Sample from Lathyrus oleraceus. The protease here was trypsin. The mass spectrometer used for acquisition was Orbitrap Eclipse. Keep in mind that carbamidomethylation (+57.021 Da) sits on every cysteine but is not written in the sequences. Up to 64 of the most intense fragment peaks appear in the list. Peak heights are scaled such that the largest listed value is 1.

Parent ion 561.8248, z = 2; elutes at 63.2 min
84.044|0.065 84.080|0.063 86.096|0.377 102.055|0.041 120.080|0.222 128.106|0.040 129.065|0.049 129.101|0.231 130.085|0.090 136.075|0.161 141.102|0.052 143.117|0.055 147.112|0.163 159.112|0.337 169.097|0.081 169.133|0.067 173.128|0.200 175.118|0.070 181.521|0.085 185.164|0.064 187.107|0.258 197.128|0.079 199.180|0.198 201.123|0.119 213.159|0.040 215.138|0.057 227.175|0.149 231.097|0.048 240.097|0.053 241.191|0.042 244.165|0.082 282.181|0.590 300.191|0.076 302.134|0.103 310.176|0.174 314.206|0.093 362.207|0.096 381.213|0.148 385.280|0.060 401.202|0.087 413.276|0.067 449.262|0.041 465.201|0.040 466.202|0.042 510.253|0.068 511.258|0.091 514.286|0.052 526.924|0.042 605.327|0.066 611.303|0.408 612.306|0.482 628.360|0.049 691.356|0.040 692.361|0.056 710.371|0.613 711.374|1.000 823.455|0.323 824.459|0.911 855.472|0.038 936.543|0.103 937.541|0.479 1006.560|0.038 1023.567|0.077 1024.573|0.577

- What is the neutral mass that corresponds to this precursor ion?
  First m/z − 1.00728, then × 2: 1121.635 Da.

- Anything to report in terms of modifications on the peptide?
  Negative.

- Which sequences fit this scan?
  * VSLLVTEAYK (prob. 0.99)

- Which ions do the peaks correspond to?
  147.11,y1
310.18,y2
381.21,y3
510.25,y4
611.30,y5
710.37,y6
823.46,y7
936.54,y8
1023.57,y9
187.11,b2
300.19,b3
413.28,b4
129.10,y1-H2O
130.09,y1-NH3
692.36,y6-H2O
169.10,b2-H2O
282.18,b3-H2O
159.11,a2
385.28,a4
302.13,TEA internal
314.21,SLL internal
401.20,VTEA internal
465.20,TEAY internal
84.04,imm E-H2O
84.08,imm K-NH3
86.10,imm L/I
102.06,imm E
136.08,imm Y

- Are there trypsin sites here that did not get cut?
  The peptide contains none.

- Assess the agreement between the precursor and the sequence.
  The error is +1.6 ppm, given a calculated m/z of 561.8239.

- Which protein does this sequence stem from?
  Nucleoid-associated protein (KIW84_040272, A0A9D4X9R7, Pisum sativum), residues 145 to 154 (other genes whose proteins hold it: 1).